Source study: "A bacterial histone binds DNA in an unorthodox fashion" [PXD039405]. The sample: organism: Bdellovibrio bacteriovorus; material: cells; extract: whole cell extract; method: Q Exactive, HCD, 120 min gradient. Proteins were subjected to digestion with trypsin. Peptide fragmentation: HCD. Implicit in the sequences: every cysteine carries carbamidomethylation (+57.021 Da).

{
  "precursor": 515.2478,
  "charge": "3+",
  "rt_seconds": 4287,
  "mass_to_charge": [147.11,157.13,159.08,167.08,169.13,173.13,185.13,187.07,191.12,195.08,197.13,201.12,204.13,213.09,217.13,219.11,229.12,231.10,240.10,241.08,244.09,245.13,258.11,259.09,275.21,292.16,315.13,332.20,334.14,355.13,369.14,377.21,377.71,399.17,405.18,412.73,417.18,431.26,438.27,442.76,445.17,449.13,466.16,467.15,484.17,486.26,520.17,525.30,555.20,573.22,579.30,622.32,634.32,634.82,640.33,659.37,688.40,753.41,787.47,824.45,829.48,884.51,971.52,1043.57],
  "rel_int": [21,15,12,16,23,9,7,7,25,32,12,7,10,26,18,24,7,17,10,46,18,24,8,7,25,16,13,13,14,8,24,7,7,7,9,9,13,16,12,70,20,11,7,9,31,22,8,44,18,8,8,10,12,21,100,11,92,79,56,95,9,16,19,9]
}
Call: EEQDAFAIDSYKK 99%
Calculated monoisotopic mass: 1542.7202 Da
Mass error: +0.9 ppm
Intensity explained: 61%
Source protein: Acetyl-CoA acetyltransferase (B9G79_08670, A0A1Z3N832)
Observed mass: 1542.722 Da
Order not shown by the fragments: D4-A5
What each peak is: y5 = 640.33; y7 = 824.45; y6 = 753.41; b2-H2O = 241.08; y4 = 525.30; b4-H2O = 484.17; y2 = 275.21; int. AF-CO = 191.12; b3-H2O = 369.14; int. AF = 219.11; y8²⁺ = 486.26; y1 = 147.11; y11-NH3²⁺ = 634.82; y8 = 971.52; int. QD = 244.09; b5-H2O = 555.20; a2 = 231.10; int. YK = 292.16; int. AI-CO = 157.13; int. DAF = 334.14; int. QDA = 315.13; int. FAI = 332.20; y11-H2O²⁺ = 634.32; int. DA-CO = 159.08; y3 = 438.27; int. EQ-H2O = 240.10; y5-H2O = 622.32; y7²⁺ = 412.73; int. DAFA = 405.18; b5 = 573.22; y10²⁺ = 579.30; int. EQ = 258.11; int. DA = 187.07; int. AI = 185.13; b2 = 259.09; int. ID-CO = 201.12; int. ID = 229.12; y6²⁺ = 377.21